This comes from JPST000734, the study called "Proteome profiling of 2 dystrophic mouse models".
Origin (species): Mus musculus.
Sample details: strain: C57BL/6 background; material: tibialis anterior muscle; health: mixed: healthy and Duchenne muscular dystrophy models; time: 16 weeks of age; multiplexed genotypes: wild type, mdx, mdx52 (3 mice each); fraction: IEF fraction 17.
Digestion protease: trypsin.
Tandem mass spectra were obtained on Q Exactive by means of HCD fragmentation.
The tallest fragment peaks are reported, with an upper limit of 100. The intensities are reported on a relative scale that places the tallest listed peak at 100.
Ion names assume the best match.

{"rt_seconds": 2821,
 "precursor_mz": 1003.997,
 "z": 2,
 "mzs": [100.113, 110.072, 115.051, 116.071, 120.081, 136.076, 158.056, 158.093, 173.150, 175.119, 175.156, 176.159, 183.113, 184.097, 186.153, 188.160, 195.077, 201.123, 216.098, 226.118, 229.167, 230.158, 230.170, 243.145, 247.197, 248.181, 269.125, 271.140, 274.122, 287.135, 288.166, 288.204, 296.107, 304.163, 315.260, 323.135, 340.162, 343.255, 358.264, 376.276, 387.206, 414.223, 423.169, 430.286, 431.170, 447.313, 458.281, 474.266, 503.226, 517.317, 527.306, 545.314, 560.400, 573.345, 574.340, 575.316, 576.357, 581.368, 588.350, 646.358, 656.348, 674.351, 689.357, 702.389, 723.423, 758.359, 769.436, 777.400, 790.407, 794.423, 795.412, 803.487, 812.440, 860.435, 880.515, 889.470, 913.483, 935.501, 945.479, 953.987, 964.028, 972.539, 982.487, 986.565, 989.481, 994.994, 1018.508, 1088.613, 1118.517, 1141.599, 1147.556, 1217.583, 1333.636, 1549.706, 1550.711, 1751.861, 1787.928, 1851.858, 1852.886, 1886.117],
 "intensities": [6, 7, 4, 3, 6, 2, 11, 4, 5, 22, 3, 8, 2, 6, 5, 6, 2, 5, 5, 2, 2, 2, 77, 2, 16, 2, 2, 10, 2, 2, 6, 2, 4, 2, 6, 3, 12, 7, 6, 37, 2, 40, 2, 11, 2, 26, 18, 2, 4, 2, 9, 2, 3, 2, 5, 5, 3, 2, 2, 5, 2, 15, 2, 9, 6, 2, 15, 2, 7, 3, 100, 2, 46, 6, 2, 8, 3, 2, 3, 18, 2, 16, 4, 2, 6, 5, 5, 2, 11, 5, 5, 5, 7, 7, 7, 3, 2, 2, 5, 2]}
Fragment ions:
158.093,y1-NH3
175.119,y1
230.170,cleaved tag
287.135,y2-NH3
304.163,y2
430.286,a1
458.281,b1
474.266,y4
517.317,a2
527.306,b2-H2O
545.314,b2
575.316,y5
646.358,a3
656.348,b3-H2O
674.351,b3
689.357,y6
758.359,b10-H2O^2
790.407,y7
860.435,b4
889.470,y8
989.481,b5
994.994,prec-H2O^2
1018.508,y9
1118.517,b6
1147.556,y10
1217.583,b7
1333.636,y11
1549.706,y13
1550.711,y13 iso1
Assignment: [+229.1629]-K[+100.0160]SEWEEVTNTAVER
Confidence: 90%
Modifications: a TMT 6/10/11-plex tag on the N-terminus and succinylation on K1 | Molecular formula: C83[13C]4H136N21[15N]O32 | Calculated mass: 2005.9796 Da | Source protein: Titin (Ttn, A2ASS6) | Species: Mus musculus | Precursor neutral mass: 2005.979 Da | Order not fixed by the main ion series: A11-V12